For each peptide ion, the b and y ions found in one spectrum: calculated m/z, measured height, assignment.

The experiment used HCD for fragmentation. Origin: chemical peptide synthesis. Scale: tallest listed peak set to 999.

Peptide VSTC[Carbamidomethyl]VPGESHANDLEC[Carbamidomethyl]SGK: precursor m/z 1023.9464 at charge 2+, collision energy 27
448.186 146 b_4
451.197 84 y_4
547.254 110 b_5
693.324 49 y_6
750.823 543 y_14(2+)
800.357 75 y_15(2+)
808.351 62 y_7
880.372 64 y_16(2+)
922.383 61 b_17(2+)
922.393 61 y_8
930.896 94 y_17(2+)
993.431 92 y_9
1130.490 71 y_10
1217.521 160 y_11
1403.586 53 y_13
1500.638 999 y_14

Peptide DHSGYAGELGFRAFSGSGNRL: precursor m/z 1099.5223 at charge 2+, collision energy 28
253.093 25 b_2
340.125 6 b_3
560.210 8 b_5
631.247 9 b_6
691.370 14 y_13(2+)
784.402 6 y_15(2+)
817.311 23 b_8
819.921 7 y_16(2+)
908.458 10 y_9
929.963 10 y_18(2+)
973.479 17 y_19(2+)
1033.975 57 b_20(2+)
1042.009 999 y_20(2+)
1290.586 9 b_12
1381.734 6 y_13

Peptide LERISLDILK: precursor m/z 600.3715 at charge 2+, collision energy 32
147.113 414 y_1
243.134 20 b_2
260.197 272 y_2
356.721 4 b_6(2+)
373.281 158 y_3
399.235 30 b_3
414.235 131 b_7(2+)
470.777 27 b_8(2+)
479.308 47 y_8(2+)
488.308 17 y_4
512.319 11 b_4
527.319 3 b_9(2+)
543.830 5 y_9(2+)
599.351 17 b_5
688.424 18 y_6
712.435 29 b_6
801.508 22 y_7
827.462 999 b_7
940.546 550 b_8
957.609 3 y_8
1053.630 283 b_9

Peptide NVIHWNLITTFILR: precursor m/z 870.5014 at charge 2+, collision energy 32
175.119 216 y_1
214.119 561 b_2
327.203 151 b_3
464.262 303 b_4
650.341 84 b_5
707.404 508 y_11(2+)
750.451 302 y_6
763.946 100 y_12(2+)
863.535 329 y_7
877.468 123 b_7
976.619 259 y_8
990.552 68 b_8
1090.662 755 y_9
1276.741 999 y_10
1413.800 515 y_11

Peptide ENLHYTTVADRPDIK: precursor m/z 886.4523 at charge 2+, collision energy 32
147.113 47 y_1
244.093 303 b_2
260.197 162 y_2
357.177 84 b_3
472.277 120 y_4
494.236 538 b_4
628.378 319 y_5
639.838 17 y_11(2+)
650.818 28 b_11(2+)
657.299 237 b_5
708.367 433 y_12(2+)
743.405 85 y_6
756.857 216 b_13(2+)
758.347 81 b_6
764.910 70 y_13(2+)
813.400 107 b_14(2+)
814.442 282 y_7
821.931 53 y_14(2+)
859.394 33 b_7
913.510 192 y_8
958.463 27 b_8
1014.558 321 y_9
1029.500 16 b_9
1115.605 910 y_10
1144.527 48 b_10
1278.669 999 y_11
1300.628 30 b_11
1415.728 190 y_12
1512.708 57 b_13
1528.812 13 y_13

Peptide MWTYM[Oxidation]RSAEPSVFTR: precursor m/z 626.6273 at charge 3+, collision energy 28
175.119 26 y_1
318.127 199 b_2
353.698 167 y_6(2+)
419.175 40 b_3
423.235 40 y_3
522.226 9 b_8(2+)
522.303 31 y_4
575.304 28 y_10(2+)
586.747 12 b_9(2+)
609.336 81 y_5
648.822 61 y_11(2+)
706.388 330 y_6
730.354 203 y_12(2+)
780.877 999 y_13(2+)
835.431 40 y_7
873.917 290 y_14(2+)
906.468 9 y_8
993.500 11 y_9
1043.444 12 b_8
1172.486 52 b_9

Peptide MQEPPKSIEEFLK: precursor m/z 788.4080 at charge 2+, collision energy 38
147.113 531 y_1
260.106 999 b_2
260.197 253 y_2
389.149 296 b_3
407.265 159 y_3
497.284 57 y_8(2+)
536.308 171 y_4
545.811 272 y_9(2+)
594.337 417 y_10(2+)
665.350 147 y_5
778.435 112 y_6
865.467 383 y_7
993.562 141 y_8
1040.508 73 b_9
1090.614 361 y_9
1187.667 515 y_10